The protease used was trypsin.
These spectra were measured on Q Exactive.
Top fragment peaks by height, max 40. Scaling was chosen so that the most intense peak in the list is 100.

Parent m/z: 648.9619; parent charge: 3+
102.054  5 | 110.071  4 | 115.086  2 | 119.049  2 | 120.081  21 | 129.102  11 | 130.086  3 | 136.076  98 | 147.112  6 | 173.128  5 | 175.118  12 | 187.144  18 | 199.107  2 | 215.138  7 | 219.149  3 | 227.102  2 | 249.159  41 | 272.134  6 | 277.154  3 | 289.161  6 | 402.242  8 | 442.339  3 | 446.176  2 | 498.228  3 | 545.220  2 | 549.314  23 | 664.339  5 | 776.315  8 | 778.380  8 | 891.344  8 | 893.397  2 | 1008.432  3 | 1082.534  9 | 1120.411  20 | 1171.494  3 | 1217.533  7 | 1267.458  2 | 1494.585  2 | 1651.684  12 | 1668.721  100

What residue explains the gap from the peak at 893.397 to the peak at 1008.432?
Observed 115.035, residue mass 115.027, matched to aspartate (D).

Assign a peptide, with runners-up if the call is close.
1. YLPERDYDDNDFLNR	near certain

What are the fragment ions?
| m/z | ion |
|---|---|
| 1668.721 | y13 |
| 136.076 | immonium Y |
| 249.159 | a2 |
| 549.314 | y4 |
| 120.081 | immonium F |
| 175.118 | y1 |
| 1651.684 | y13-NH3 |
| 776.315 | int PERDYD |
| 778.380 | y6 |
| 402.242 | y3 |
| 272.134 | y2-NH3 |
| 289.161 | y2 |
| 664.339 | y5 |
| 102.054 | immonium E |
| 498.228 | int PERD |
| 1008.432 | y8 |
| 277.154 | b2 |
| 1171.494 | y9 |
| 893.397 | y7 |
| 199.107 | int PE-CO |
| 227.102 | int PE |

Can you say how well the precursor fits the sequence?
The deviation from the calculated m/z of 648.9623 is -0.6 ppm.